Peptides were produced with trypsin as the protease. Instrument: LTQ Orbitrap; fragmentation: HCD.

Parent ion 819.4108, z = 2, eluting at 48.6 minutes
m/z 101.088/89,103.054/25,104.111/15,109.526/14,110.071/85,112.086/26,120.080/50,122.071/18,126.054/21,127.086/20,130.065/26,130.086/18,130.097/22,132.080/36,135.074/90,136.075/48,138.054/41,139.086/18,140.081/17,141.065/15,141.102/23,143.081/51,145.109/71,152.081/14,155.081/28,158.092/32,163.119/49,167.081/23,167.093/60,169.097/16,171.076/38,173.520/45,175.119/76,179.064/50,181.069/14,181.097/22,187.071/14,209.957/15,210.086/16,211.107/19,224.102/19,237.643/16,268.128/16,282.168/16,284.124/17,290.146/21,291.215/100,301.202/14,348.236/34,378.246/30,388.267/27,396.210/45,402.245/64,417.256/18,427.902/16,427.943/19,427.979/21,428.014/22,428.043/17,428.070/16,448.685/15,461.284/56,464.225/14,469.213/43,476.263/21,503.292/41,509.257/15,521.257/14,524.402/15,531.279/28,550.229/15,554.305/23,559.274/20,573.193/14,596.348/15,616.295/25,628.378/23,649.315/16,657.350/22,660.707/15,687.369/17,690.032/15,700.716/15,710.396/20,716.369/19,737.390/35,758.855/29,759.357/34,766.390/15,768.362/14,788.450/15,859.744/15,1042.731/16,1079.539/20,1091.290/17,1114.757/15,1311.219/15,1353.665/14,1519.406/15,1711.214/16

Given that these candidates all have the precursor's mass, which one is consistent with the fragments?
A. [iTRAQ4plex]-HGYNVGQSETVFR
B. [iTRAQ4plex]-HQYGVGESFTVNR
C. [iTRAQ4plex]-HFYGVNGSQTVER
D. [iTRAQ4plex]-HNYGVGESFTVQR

Best fit: D
How many b and y ions match? 3 for A, 2 for B, 3 for C and 9 for D.

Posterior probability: 99%
Marked peaks: y1 (175.119) | y3 (402.245) | y4 (503.292) | y6 (737.390) | y10 (1079.539) | b1 (282.168) | b2 (396.210) | b3 (559.274) | b4 (616.295) | y1-NH3 (158.092) | a3 (531.279) | imm(H) (110.071) | imm(R-NH3) (112.086) | imm(F) (120.080) | imm(Y) (136.075) | tag ion (145.109)